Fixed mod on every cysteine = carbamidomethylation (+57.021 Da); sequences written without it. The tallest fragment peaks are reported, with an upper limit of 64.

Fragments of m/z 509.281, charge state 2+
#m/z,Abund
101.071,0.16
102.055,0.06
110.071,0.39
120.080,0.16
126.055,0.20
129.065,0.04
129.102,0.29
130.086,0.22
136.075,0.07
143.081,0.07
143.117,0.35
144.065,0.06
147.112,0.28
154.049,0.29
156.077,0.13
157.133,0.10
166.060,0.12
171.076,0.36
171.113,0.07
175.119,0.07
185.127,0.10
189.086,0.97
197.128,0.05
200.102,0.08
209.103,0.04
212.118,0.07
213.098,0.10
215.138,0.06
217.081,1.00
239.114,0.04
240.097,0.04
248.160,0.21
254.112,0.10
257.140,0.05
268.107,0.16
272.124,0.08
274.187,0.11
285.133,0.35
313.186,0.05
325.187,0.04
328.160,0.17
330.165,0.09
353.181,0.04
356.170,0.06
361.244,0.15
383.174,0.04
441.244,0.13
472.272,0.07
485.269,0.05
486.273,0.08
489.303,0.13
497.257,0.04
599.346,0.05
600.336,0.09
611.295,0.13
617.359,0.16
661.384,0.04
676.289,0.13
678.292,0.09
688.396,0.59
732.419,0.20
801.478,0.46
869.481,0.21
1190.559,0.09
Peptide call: SELAQQITK, probability 0.99
Mods: none
Calculated monoisotopic mass: 1016.5502 Da
Intensity explained: 55%
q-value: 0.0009
Neutral mass: 1016.547 Da
Peak identities:
m/z 147.11: y1
m/z 248.16: y2
m/z 361.24: y3
m/z 489.30: y4
m/z 617.36: y5
m/z 688.40: y6
m/z 801.48: y7
m/z 217.08: b2
m/z 330.17: b3
m/z 129.10: y1-18
m/z 130.09: y1-17
m/z 472.27: y4-17
m/z 599.35: y5-18
m/z 600.34: y5-17
m/z 189.09: a2
m/z 157.13: internal LA-28
m/z 185.13: internal LA
m/z 197.13: internal IT-18
m/z 200.10: internal AQ
m/z 215.14: internal IT
m/z 313.19: internal LAQ
m/z 328.16: internal AQQ
m/z 441.24: internal LAQQ
m/z 101.07: imm. Q
m/z 102.06: imm. E

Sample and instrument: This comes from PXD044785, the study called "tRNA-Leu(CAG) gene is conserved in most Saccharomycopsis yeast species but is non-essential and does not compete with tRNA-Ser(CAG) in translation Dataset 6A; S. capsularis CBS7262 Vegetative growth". Source species: Saccharomycopsis capsularis. The proteins were cleaved with trypsin. Run on Q Exactive. The software merged each recognised isotope cluster into one peak at charge 1.